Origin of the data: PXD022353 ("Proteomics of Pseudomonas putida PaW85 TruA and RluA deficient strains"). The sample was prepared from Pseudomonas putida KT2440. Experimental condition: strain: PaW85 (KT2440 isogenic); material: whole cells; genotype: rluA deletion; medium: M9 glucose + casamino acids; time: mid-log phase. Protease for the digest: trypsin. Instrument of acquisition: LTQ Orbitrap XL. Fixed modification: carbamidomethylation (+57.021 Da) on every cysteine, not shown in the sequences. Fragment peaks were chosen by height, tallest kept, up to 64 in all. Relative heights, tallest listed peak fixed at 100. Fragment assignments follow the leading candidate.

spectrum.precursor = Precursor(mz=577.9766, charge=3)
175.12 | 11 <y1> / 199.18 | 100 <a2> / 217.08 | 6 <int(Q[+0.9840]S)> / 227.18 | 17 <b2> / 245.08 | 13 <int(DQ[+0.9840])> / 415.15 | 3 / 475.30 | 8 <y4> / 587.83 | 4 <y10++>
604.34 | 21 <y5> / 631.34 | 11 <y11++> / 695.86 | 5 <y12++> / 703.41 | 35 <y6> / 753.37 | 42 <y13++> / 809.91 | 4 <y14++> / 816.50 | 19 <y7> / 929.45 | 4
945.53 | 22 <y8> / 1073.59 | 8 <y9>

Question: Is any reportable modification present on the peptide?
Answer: Yes; deamidation on Q4.

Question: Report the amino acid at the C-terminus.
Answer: The residue is arginine (R).

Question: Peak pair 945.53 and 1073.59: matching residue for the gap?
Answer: Observed 128.06, residue mass 128.06, matched to glutamine (Q).

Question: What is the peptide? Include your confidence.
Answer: LIDQ[+0.9840]STQEIVETAKR
P(correct): 0.98

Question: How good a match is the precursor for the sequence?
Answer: Computed m/z 577.9756, giving +1.7 ppm error.

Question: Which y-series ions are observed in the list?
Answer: y1, y4, y5, y6, y7, y8, y9, y10, y11, y12, y13 and y14.